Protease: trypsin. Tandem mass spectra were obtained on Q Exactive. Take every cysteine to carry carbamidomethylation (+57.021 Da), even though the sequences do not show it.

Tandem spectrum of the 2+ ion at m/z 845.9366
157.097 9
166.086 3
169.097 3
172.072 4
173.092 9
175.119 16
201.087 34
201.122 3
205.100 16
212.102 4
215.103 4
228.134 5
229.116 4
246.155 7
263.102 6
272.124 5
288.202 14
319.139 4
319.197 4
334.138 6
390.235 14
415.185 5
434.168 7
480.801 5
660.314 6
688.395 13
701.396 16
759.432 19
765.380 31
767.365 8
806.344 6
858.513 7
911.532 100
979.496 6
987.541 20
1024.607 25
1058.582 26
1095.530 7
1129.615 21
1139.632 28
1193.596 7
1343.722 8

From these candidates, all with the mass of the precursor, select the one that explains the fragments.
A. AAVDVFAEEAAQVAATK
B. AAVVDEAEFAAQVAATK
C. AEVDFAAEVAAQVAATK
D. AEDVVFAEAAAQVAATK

It's C: AEVDFAAEVAAQVAATK. Count of matched b and y ions: 4 for A, 4 for B, 10 for C and 6 for D.

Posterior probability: 99%
Assigned peaks: {"201.087": "b2", "1058.582": "y11", "1129.615": "y12", "987.541": "y10", "759.432": "y8", "390.235": "y4", "688.395": "y7", "173.092": "a2", "858.513": "y9", "334.138": "internal DFA", "415.185": "b4", "272.124": "internal AAE", "319.197": "y3"}
Likely interfering peptide: TMNGFDLPIGVQELR/2 at m/z 845.43, with y1 175.119, y2 288.202, y6 701.396, y8 911.532, y9 1024.607, y12 1343.722